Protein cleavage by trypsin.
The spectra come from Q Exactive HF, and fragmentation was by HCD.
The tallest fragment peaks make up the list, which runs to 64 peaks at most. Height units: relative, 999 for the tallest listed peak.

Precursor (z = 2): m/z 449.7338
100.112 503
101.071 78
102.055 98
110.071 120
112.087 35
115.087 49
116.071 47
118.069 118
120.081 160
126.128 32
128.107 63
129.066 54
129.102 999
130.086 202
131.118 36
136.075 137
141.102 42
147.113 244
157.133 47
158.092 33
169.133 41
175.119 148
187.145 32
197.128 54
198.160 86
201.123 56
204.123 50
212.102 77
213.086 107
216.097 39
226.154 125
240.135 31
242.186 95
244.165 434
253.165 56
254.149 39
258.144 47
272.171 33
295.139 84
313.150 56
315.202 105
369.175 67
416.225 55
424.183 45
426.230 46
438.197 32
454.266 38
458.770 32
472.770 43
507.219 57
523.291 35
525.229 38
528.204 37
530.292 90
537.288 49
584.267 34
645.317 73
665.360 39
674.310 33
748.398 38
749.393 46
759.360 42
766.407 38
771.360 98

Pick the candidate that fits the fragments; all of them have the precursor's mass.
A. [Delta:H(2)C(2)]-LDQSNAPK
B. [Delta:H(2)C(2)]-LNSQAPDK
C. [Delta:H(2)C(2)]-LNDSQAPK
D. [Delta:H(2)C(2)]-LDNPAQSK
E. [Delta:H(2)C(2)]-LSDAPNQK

Answer: C, [Delta:H(2)C(2)]-LNDSQAPK. Matched b and y fragment ions: 5 for A, 4 for B, 9 for C, 4 for D and 2 for E.

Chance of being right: 90%
Fragment ions: 101.07 [Imm-Q], 129.10 [y1-H2O], 130.09 [y1-NH3], 147.11 [y1], 226.15 [a2], 244.17 [y2], 254.15 [b2], 315.20 [y3], 369.18 [b3], 426.23 [y4-NH3], 438.20 [b4-H2O], 530.29 [y5], 584.27 [b5], 645.32 [y6], 759.36 [y7]